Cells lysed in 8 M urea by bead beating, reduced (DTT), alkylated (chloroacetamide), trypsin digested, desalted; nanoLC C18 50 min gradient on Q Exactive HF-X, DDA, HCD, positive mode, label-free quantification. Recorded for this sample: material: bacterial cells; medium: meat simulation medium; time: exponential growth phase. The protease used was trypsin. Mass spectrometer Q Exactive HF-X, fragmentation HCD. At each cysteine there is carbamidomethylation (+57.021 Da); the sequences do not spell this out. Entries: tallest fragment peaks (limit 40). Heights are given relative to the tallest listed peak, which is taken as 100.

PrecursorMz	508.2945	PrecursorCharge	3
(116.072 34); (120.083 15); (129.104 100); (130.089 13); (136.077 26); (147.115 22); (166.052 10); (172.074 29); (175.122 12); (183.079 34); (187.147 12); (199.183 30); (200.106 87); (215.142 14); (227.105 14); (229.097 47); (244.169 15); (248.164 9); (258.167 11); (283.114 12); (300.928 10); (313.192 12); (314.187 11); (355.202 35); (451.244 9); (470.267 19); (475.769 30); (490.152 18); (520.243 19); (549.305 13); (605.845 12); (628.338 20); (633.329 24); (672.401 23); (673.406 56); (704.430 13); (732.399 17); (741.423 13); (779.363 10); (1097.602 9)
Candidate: AQIIDGKVEVPEKP
Chance of being right: 0.90
Theoretical neutral mass: 1521.8403 Da
From protein: BMP family protein (RAK27_06530, A0AAW9JUP6)
Species: Carnobacterium maltaromaticum
Identified fragments: 116.072 y1; 183.079 b2-NH3; 200.106 b2; 244.169 y2; 313.192 b3; 355.202 y3-H2O; 470.267 y4; 549.305 y10²⁺; 605.845 y11²⁺; 1097.602 y10